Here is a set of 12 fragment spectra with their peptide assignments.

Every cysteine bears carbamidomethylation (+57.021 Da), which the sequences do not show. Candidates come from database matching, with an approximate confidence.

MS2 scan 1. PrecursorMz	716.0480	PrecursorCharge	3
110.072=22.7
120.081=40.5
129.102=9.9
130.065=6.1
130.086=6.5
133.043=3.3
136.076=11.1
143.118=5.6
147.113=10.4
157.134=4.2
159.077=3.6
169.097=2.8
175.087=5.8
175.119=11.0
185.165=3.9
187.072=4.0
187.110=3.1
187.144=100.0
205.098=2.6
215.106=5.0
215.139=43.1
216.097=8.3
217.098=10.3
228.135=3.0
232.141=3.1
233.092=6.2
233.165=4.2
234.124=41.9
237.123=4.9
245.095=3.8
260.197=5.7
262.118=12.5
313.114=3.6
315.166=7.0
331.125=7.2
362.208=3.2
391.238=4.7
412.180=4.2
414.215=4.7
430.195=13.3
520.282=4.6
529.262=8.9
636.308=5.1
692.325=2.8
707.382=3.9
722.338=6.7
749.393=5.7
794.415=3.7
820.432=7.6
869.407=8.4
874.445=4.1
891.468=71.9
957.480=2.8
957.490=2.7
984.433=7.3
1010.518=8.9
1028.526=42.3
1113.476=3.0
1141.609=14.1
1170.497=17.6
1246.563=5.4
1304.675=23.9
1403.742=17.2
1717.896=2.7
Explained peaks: 175.119 y1; 707.382 y6; 794.415 y7; 891.468 y8; 1028.526 y9; 1141.609 y10; 1304.675 y11; 1403.742 y12; 1717.896 y15; 215.139 b2; 874.445 y8-NH3; 1010.518 y9-H2O; 957.490 y17-H2O++; 187.144 a2; 159.077 internal SA; 216.097 internal SQ; 228.135 internal QV; 234.124 internal FN-CO; 262.118 internal FN; 313.114 internal DSQ-H2O; 315.166 internal SQV; 331.125 internal DSQ; 362.208 internal VVY; 414.215 internal YIH; 430.195 internal VDSQ; 110.072 immonium H; 120.081 immonium F; 136.076 immonium Y
Likeliest peptide: TLVDSQVVYIHPSSALFNR, probability 99%
Mass error: +0.1 ppm
Backbone bonds with an ion: 10 of 18
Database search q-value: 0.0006

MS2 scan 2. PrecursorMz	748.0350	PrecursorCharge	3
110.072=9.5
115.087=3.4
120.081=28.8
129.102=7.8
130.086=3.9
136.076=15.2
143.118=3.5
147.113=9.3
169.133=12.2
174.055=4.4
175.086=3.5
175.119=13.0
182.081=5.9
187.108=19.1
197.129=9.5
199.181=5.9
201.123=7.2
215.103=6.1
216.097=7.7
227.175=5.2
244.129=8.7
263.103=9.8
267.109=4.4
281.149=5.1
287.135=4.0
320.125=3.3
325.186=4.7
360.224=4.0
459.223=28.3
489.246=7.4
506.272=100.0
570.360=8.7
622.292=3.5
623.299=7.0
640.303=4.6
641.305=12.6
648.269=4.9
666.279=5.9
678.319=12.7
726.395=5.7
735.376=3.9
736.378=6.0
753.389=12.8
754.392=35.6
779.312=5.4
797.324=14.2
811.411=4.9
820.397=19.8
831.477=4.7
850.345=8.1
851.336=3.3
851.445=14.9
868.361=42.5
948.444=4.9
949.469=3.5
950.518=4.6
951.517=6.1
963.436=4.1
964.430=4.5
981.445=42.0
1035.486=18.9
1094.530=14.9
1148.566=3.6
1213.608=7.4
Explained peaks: 175.119 y1; 506.272 y4; 678.319 y6; 820.397 y8; 948.444 y9; 1035.486 y10; 1148.566 y11; 267.109 b2; 666.279 b6; 797.324 b7; 868.361 b8; 981.445 b9; 1094.530 b10; 811.411 b16++; 489.246 y4-NH3; 648.269 b6-H2O; 779.312 b7-H2O; 850.345 b8-H2O; 851.336 b8-NH3; 963.436 b9-H2O; 199.181 internal IL-CO; 201.123 internal LS; 216.097 internal SQ; 227.175 internal IL; 287.135 internal SQA; 110.072 immonium H; 120.081 immonium F
Likeliest peptide: EHGDLNMAILLSQAAGDPSFR, probability 99%
Mass error: -0.7 ppm
Backbone bonds with an ion: 13 of 20
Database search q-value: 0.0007
Organism: Spodoptera frugiperda

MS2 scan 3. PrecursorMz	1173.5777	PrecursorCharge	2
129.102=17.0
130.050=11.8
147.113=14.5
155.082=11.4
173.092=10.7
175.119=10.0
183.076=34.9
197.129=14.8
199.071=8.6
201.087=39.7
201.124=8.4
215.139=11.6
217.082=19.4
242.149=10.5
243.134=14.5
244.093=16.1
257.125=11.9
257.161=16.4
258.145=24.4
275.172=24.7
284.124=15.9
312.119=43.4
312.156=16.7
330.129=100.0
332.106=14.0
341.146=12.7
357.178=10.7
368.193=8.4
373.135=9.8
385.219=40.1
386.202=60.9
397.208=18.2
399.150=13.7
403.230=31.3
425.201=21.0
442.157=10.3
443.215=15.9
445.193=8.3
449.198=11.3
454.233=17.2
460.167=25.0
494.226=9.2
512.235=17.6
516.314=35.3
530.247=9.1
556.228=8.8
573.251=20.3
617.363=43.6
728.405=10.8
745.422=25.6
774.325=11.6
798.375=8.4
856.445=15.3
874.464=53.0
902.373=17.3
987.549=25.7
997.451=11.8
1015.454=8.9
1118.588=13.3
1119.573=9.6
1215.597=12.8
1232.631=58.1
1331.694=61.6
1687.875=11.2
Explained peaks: 147.113 y1; 275.172 y2; 403.230 y3; 516.314 y4; 617.363 y5; 745.422 y6; 874.464 y7; 987.549 y8; 1118.588 y9; 1232.631 y10; 1331.694 y11; 1687.875 y14; 201.087 b2; 330.129 b3; 443.215 b4; 530.247 b5; 902.373 b8; 1015.454 b9; 129.102 y1-H2O; 257.161 y2-H2O; 258.145 y2-NH3; 385.219 y3-H2O; 386.202 y3-NH3; 856.445 y7-H2O; 1215.597 y10-NH3; 183.076 b2-H2O; 312.119 b3-H2O; 425.201 b4-H2O; 512.235 b5-H2O; 997.451 b9-H2O; 173.092 a2; 197.129 internal TI-H2O; 199.071 internal SE-H2O; 201.124 internal IS; 215.139 internal TI; 217.082 internal SE; 242.149 internal QI; 243.134 internal EI; 244.093 internal DQ; 257.125 internal QQ; 332.106 internal SED; 357.178 internal DQI; 373.135 internal EDQ; 445.193 internal ISED; 460.167 internal SEDQ
Likeliest peptide: EAEISEDQIVNMIEQTIQQK, probability 99%
Mass error: -0.5 ppm
Backbone bonds with an ion: 17 of 19
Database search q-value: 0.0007

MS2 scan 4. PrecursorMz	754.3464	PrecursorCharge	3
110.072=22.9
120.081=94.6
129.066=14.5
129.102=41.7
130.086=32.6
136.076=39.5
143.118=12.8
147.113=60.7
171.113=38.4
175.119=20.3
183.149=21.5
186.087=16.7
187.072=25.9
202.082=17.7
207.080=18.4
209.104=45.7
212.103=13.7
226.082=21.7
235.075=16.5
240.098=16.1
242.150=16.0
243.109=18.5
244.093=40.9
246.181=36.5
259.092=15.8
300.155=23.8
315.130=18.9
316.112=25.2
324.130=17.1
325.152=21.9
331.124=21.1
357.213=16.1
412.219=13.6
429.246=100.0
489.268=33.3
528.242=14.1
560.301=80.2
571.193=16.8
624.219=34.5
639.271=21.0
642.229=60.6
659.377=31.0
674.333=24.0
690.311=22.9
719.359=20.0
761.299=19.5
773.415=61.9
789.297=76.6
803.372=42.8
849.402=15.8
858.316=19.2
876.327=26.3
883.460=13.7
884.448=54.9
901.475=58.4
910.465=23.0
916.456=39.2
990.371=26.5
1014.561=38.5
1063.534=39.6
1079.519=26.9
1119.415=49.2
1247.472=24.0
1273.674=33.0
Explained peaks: 147.113 y1; 246.181 y2; 489.268 y4; 560.301 y5; 659.377 y6; 773.415 y7; 901.475 y8; 1014.561 y9; 209.104 b2; 324.130 b3; 571.193 b5; 642.229 b6; 789.297 b7; 876.327 b8; 990.371 b9; 1119.415 b10; 1247.472 b11; 129.102 y1-H2O; 130.086 y1-NH3; 357.213 y3-H2O; 883.460 y8-H2O; 884.448 y8-NH3; 624.219 b6-H2O; 858.316 b8-H2O; 761.299 a7; 143.118 internal VA-CO; 171.113 internal VA; 186.087 internal AN; 202.082 internal SN; 226.082 internal NE-H2O; 242.150 internal QI; 243.109 internal QN; 244.093 internal NE; 315.130 internal ANE; 331.124 internal SNE; 110.072 immonium H; 120.081 immonium F
Likeliest peptide: AHDCSAFSNEQIQNVANEVK, probability 99%
Mass error: -0.2 ppm
Backbone bonds with an ion: 16 of 19
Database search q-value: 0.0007

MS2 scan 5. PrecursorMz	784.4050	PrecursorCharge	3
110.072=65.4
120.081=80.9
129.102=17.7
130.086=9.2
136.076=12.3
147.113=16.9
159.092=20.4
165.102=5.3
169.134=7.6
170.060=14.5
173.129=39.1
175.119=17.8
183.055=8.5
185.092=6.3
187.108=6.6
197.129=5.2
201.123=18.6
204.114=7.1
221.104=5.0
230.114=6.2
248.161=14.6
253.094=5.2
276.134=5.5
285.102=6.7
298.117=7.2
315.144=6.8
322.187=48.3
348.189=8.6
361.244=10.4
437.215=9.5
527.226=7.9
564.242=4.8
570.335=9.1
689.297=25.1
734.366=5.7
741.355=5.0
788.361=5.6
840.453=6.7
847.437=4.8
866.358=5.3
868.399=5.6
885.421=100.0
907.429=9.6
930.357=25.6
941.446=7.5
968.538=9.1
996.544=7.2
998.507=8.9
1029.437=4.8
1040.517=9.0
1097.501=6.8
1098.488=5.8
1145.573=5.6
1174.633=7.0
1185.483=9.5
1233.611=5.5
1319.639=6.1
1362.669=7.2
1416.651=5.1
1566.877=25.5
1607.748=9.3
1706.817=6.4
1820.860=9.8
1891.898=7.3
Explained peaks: 147.113 y1; 248.161 y2; 361.244 y3; 1174.633 y11; 201.123 b2; 348.189 b3; 941.446 b9; 1040.517 b10; 1607.748 b15; 1706.817 b16; 1820.860 b17; 1891.898 b18; 129.102 y1-H2O; 130.086 y1-NH3; 173.129 a2; 437.215 internal AEVH; 110.072 immonium H; 120.081 immonium F
Likeliest peptide: SIFQGHAAEVHSIDDVNAVLTK, probability 99%
Mass error: +0.6 ppm
Backbone bonds with an ion: 12 of 21
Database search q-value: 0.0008
Organism: Spodoptera frugiperda

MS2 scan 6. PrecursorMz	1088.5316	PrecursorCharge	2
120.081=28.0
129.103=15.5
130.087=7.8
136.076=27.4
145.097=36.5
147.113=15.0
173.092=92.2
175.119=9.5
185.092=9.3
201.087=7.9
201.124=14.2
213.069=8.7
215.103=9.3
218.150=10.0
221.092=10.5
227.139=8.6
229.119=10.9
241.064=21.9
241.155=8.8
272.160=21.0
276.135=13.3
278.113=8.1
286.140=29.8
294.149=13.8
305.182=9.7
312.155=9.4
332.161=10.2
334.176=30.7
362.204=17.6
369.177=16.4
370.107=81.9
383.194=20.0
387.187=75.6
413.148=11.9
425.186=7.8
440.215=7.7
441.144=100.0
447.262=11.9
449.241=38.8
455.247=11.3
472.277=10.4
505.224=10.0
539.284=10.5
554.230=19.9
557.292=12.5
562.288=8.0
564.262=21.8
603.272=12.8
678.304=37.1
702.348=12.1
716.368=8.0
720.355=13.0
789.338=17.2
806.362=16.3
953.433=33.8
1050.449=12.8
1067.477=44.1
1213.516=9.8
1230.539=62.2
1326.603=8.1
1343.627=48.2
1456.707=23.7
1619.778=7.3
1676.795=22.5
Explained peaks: 147.113 y1; 218.150 y2; 305.182 y3; 362.204 y4; 564.262 y6; 678.304 y7; 806.362 y8; 953.433 y9; 1067.477 y10; 1230.539 y11; 1343.627 y12; 1456.707 y13; 1619.778 y14; 1676.795 y15; 173.092 b2; 272.160 b3; 387.187 b4; 557.292 b6; 720.355 b7; 129.103 y1-H2O; 130.087 y1-NH3; 201.124 y2-NH3; 789.338 y8-NH3; 1050.449 y10-NH3; 1213.516 y11-NH3; 1326.603 y12-NH3; 369.177 b4-H2O; 539.284 b6-H2O; 702.348 b7-H2O; 145.097 a2; 215.103 internal VD; 221.092 internal GY; 229.119 internal DI; 276.135 internal FQ; 278.113 internal YN; 286.140 internal AVD; 334.176 internal IGY; 447.262 internal IGYL; 120.081 immonium F; 136.076 immonium Y
Likeliest peptide: TAVDIGYLLYNFQNDSGSAK, probability 99%
Mass error: +0.1 ppm
Backbone bonds with an ion: 17 of 19
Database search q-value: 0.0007
Organism: Spodoptera frugiperda

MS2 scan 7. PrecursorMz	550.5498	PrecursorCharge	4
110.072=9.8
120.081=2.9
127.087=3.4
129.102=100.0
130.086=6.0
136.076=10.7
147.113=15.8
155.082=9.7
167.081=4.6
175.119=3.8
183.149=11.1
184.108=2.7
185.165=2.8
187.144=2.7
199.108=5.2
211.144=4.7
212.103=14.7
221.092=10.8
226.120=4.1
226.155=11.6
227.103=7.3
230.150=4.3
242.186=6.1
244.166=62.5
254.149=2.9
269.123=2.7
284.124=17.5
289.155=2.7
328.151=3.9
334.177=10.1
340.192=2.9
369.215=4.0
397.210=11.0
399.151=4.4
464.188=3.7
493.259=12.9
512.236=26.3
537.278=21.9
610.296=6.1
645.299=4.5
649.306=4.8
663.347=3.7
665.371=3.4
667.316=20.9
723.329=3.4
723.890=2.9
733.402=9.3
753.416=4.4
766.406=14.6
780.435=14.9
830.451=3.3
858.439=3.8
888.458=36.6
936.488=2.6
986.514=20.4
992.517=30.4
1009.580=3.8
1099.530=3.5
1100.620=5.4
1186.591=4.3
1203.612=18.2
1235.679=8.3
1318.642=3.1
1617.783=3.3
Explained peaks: 147.113 y1; 244.166 y2; 780.435 y7; 1009.580 y9; 1235.679 y11; 723.890 y13++; 242.186 b2; 753.416 b7; 129.102 y1-H2O; 130.086 y1-NH3; 226.155 y2-H2O; 665.371 y6-H2O; 254.149 b5-H2O++
Likeliest peptide: LKPGEIDPNPETKPARPDPK, probability 90%
Mass error: +0.3 ppm
Backbone bonds with an ion: 7 of 19
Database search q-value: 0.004

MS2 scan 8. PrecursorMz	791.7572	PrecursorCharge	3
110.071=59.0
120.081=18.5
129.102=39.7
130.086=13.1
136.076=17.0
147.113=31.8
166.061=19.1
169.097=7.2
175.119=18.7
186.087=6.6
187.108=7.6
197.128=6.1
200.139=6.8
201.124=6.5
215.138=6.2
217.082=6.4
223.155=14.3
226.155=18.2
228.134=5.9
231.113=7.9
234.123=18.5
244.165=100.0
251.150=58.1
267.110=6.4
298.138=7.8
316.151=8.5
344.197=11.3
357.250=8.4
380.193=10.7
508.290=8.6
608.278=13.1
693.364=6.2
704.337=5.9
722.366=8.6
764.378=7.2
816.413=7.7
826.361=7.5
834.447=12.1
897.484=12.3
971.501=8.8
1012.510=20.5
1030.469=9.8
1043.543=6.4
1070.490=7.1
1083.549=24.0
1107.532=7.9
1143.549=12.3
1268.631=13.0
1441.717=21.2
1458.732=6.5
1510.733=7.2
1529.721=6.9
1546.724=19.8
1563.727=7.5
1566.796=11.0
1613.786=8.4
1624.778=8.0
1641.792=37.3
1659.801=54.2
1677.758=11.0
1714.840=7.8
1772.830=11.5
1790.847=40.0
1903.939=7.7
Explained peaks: 147.113 y1; 244.165 y2; 357.250 y3; 251.150 b2; 380.193 b3; 608.278 b5; 834.447 b7; 971.501 b8; 1143.549 b10; 1458.732 b13; 1659.801 b15; 1790.847 b16; 1903.939 b17; 129.102 y1-H2O; 130.086 y1-NH3; 226.155 y2-H2O; 693.364 y13-NH3++; 704.337 b6-NH3; 1441.717 b13-NH3; 764.378 b14-H2O++; 1641.792 b15-H2O; 1772.830 b16-H2O; 223.155 a2; 197.128 internal LT-H2O; 200.139 internal NI-CO; 215.138 internal LT; 228.134 internal NI; 267.110 internal HE; 110.071 immonium H
Likeliest peptide: LHENNIIHGDLTTSNMLLIPK, probability 99%
Mass error: -1.0 ppm
Backbone bonds with an ion: 13 of 20
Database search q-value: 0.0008

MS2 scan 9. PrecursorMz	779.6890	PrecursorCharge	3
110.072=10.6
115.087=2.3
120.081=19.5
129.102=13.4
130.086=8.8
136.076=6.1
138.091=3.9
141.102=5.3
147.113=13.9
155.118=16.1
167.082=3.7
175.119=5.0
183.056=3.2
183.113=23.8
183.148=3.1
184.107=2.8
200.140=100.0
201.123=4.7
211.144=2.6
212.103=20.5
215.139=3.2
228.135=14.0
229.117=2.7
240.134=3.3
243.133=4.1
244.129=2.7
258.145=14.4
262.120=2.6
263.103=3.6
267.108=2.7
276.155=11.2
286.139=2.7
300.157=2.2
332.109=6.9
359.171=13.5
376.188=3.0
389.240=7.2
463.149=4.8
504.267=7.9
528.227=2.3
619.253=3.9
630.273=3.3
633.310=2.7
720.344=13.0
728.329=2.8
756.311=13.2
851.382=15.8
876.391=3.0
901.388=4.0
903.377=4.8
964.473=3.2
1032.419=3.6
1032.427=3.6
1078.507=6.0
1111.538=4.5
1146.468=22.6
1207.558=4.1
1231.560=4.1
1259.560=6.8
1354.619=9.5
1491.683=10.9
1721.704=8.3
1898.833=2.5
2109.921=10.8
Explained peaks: 147.113 y1; 276.155 y2; 389.240 y3; 504.267 y4; 633.310 y5; 720.344 y6; 851.382 y7; 964.473 y8; 1078.507 y9; 1207.558 y10; 1354.619 y11; 1491.683 y12; 876.391 y14++; 1898.833 y15; 2109.921 y17; 228.135 b2; 1259.560 b10; 630.273 b10++; 129.102 y1-H2O; 130.086 y1-NH3; 258.145 y2-H2O; 200.140 a2; 1231.560 a10; 183.148 internal LP-CO; 184.107 internal PN-CO; 201.123 internal DI-CO; 211.144 internal LP; 212.103 internal PN; 215.139 internal IE-CO; 229.117 internal DI; 243.133 internal IE; 262.120 internal NF; 267.108 internal EH; 332.109 internal SED; 359.171 internal PNF; 463.149 internal MSED; 619.253 internal PNFME; 756.311 internal PNFMEH; 110.072 immonium H; 120.081 immonium F
Likeliest peptide: NLPNFMEHFENIMSEDIEK, probability 99%
Mass error: -0.1 ppm
Backbone bonds with an ion: 15 of 18
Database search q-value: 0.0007

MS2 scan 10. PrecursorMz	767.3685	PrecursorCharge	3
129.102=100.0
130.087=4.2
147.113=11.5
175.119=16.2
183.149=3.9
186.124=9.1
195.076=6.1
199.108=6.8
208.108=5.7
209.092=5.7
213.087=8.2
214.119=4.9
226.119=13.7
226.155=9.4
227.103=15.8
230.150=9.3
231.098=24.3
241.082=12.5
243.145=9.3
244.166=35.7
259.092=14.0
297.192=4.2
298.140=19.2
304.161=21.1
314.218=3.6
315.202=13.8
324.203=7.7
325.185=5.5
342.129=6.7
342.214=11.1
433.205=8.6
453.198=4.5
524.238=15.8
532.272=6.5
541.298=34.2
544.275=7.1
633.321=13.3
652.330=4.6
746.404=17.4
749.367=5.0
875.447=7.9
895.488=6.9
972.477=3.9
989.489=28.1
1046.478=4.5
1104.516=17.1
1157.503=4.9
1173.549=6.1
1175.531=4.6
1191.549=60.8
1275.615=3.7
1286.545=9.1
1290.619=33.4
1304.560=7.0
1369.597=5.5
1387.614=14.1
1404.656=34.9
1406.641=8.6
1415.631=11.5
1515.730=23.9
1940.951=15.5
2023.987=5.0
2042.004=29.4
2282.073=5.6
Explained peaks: 147.113 y1; 244.166 y2; 315.202 y3; 541.298 y5; 895.488 y8; 1940.951 y17; 2042.004 y18; 259.092 b2; 1304.560 b11; 129.102 y1-H2O; 130.087 y1-NH3; 226.155 y2-H2O; 297.192 y3-H2O; 652.330 y6-H2O; 2023.987 y18-H2O; 241.082 b2-H2O; 342.129 b3-H2O; 1157.503 b10-H2O; 1286.545 b11-H2O; 231.098 a2; 298.140 internal PEA; 453.198 internal PEPE; 524.238 internal PEPEA
Likeliest peptide: EETSNEDRLTETKPEPEAPK, probability 90%
Mass error: +0.9 ppm
Backbone bonds with an ion: 8 of 19
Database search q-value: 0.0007

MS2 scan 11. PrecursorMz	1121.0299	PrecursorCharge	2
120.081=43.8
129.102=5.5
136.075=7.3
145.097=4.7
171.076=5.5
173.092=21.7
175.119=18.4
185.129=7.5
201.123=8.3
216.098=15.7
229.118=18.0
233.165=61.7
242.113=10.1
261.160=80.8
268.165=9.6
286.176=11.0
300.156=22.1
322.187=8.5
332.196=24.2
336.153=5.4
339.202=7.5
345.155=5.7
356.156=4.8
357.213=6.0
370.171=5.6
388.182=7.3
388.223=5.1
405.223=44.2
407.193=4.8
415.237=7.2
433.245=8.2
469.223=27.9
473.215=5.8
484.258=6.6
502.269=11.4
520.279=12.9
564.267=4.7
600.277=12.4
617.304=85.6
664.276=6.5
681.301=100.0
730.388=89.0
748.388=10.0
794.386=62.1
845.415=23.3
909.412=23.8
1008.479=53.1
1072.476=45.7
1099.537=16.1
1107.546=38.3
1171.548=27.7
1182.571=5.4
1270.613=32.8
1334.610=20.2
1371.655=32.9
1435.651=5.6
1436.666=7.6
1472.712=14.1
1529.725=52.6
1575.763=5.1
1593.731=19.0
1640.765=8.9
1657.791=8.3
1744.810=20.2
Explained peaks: 175.119 y1; 322.187 y2; 469.223 y3; 681.301 y5; 794.386 y6; 909.412 y7; 1072.476 y8; 1171.548 y9; 1334.610 y10; 1435.651 y11; 1593.731 y13; 261.160 b2; 332.196 b3; 433.245 b4; 520.279 b5; 405.223 y3-CH4SO; 617.304 y5-CH4SO; 664.276 y5-NH3; 730.388 y6-CH4SO; 845.415 y7-CH4SO; 1008.479 y8-CH4SO; 1107.546 y9-CH4SO; 1270.613 y10-CH4SO; 1371.655 y11-CH4SO; 1472.712 y12-CH4SO; 1529.725 y13-CH4SO; 1657.791 y14-CH4SO; 1744.810 y15-CH4SO; 415.237 b4-H2O; 502.269 b5-H2O; 233.165 a2; 145.097 internal AT-CO; 173.092 internal AT; 185.129 internal LA; 201.123 internal DI-CO; 216.098 internal SQ; 229.118 internal DI; 268.165 internal LAT-H2O; 286.176 internal LAT; 388.182 internal ATSQ; 120.081 immonium F; 136.075 immonium Y; 1436.666 y11 13C
Likeliest peptide: FLATSQGTTYVYDIPDM[Oxidation]FR, probability 99%
Mass error: -0.3 ppm
Backbone bonds with an ion: 15 of 18
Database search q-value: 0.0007

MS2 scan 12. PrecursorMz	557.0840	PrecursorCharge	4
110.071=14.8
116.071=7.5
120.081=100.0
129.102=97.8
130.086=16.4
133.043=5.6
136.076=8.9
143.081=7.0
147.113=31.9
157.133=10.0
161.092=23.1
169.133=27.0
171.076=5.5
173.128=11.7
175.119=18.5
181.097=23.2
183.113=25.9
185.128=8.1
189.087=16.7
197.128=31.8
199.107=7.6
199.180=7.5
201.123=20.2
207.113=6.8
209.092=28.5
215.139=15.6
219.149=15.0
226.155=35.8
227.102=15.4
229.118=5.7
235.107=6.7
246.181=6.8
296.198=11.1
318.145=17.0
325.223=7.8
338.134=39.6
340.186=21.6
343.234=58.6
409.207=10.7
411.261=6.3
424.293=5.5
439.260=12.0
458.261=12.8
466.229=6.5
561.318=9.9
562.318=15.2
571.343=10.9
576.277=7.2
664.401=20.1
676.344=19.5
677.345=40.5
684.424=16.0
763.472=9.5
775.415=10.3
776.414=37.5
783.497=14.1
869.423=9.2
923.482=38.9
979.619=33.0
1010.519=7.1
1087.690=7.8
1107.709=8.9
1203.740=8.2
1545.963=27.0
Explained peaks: 147.113 y1; 246.181 y2; 343.234 y3; 458.261 y4; 571.343 y5; 684.424 y6; 783.497 y7; 979.619 y9; 1107.709 y10; 1545.963 y14; 227.102 b2; 129.102 y1-H2O; 130.086 y1-NH3; 325.223 y3-H2O; 209.092 b2-H2O; 338.134 b3-H2O; 199.107 a2; 296.198 internal PVV; 340.186 internal PEL; 424.293 internal VKPV; 664.401 internal PKPELV
Likeliest peptide: EPEVPKPELVKPVVLIDPVK, probability 99%
Mass error: -0.6 ppm
Backbone bonds with an ion: 11 of 19
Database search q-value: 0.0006
Organism: Spodoptera frugiperda

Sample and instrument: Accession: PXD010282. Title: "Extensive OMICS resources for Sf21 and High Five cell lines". The study's record names Spodoptera frugiperda and Trichoplusia ni. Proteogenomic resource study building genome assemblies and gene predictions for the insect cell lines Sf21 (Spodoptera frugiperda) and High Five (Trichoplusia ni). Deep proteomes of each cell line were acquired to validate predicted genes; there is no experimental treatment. Cleaved with trypsin. Note that fragments of known charge are reported as if singly charged.